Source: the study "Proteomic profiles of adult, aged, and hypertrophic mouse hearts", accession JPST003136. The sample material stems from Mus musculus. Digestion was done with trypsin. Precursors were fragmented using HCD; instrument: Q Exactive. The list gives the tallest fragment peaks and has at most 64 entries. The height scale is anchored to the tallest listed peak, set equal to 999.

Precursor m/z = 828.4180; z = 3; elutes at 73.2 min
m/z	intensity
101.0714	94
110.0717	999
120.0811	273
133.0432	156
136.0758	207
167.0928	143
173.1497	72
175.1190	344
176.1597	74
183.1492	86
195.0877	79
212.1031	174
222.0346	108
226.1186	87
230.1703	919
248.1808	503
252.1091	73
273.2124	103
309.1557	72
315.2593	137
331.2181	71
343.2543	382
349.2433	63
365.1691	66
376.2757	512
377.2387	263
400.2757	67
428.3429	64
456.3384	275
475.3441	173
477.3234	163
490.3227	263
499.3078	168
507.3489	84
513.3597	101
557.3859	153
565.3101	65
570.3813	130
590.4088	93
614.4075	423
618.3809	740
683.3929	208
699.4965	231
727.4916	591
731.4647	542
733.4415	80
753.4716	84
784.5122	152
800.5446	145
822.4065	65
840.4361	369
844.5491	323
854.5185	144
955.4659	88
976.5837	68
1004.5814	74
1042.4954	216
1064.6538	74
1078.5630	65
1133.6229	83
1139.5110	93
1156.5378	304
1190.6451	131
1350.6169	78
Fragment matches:
| m/z | ion |
|---|---|
| 175.12 | y1 |
| 565.31 | y4 |
| 840.44 | y6 |
| 955.47 | y7 |
| 1042.50 | y8 |
| 1156.54 | y9 |
| 1350.62 | y11 |
| 377.24 | b1 |
| 490.32 | b2 |
| 618.38 | b3 |
| 731.46 | b4 |
| 844.55 | b5 |
| 1004.58 | b6 |
| 1133.62 | b7 |
| 1190.65 | b8 |
| 822.41 | b12²⁺ |
| 1139.51 | y9-NH3 |
| 349.24 | a1 |
| 976.58 | a6 |
| 167.09 | int(GH-CO) |
| 195.09 | int(GH) |
| 252.11 | int(HN) |
| 101.07 | imm(Q) |
| 110.07 | imm(H) |
| 120.08 | imm(F) |
| 133.04 | imm(C(cam)) |
| 136.08 | imm(Y) |
| 230.17 | cleaved tag |
Top hit: (+229.16)-FLQLLC(+57.02)EGHNSDFQNYLR
Certainty: 99%
Alternative assignments: none in contention
Modifications: a TMT 6/10/11-plex tag on the N-terminus and carbamidomethylation on C6; Molecular formula: C108[13C]4H168N29[15N]O32S; Explained intensity: 54%; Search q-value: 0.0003; From protein: Ryanodine receptor 2 (Ryr2, E9Q401); Protein's organism: Mus musculus; Residues the ladder does not order: F13-Q14, N15-L17